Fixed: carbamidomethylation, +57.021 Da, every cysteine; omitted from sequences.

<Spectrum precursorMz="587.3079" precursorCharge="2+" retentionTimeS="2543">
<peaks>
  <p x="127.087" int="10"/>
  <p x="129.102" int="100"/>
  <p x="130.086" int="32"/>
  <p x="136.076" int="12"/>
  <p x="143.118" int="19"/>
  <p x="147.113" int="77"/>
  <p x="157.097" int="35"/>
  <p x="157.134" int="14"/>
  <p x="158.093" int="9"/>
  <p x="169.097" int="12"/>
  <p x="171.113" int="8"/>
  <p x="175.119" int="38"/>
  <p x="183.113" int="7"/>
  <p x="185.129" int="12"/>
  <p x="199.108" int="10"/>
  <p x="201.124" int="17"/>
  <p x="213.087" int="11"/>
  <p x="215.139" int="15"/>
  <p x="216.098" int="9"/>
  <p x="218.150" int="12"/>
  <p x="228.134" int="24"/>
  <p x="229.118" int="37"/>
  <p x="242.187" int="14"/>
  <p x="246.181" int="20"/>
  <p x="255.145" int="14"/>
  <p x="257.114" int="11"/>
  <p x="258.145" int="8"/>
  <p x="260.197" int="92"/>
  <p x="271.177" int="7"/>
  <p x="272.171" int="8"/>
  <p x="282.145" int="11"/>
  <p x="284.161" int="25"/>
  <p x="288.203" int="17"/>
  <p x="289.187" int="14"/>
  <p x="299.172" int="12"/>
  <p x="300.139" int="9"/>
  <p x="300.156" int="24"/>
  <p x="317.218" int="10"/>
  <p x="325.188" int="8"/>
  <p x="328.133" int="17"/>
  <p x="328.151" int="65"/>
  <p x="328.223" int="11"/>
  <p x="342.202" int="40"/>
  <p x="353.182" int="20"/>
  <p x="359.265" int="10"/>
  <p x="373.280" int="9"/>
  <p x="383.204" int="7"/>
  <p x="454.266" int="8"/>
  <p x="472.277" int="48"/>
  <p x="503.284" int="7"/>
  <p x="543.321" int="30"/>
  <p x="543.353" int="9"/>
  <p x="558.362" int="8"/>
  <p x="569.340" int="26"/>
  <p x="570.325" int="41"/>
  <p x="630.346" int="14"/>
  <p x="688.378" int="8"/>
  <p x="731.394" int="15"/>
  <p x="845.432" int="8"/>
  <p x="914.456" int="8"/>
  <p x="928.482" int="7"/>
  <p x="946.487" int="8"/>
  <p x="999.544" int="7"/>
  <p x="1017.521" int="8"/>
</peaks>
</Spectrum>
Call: [+43.0058]-LATNTSAPDLK 99%
Modified residues: carbamylation on the N-terminus
Precursor error: -2.1 ppm
Share of listed intensity explained: 46%
Protein: Microtubule-associated protein 4 (MAP4, P27816)
Protein positions: 923-933
Order taken from the database: S6-A7, P8-D9
Annotated peaks: 129.10 -> a1; 260.20 -> y2; 147.11 -> y1; 472.28 -> y4; 229.12 -> int DL; 157.10 -> b1; 130.09 -> y1-NH3; 228.13 -> b2; 201.12 -> int DL-CO; 731.39 -> y7; 242.19 -> y2-H2O; 630.35 -> y6; 169.10 -> int AP; 213.09 -> int PD; 216.10 -> int TN; 454.27 -> y4-H2O; 946.49 -> y9; 845.43 -> y8; 1017.52 -> y10; 928.48 -> y9-H2O

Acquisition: Organism of origin: Homo sapiens. Peptides were produced with trypsin as the protease. Precursor fragmentation: HCD.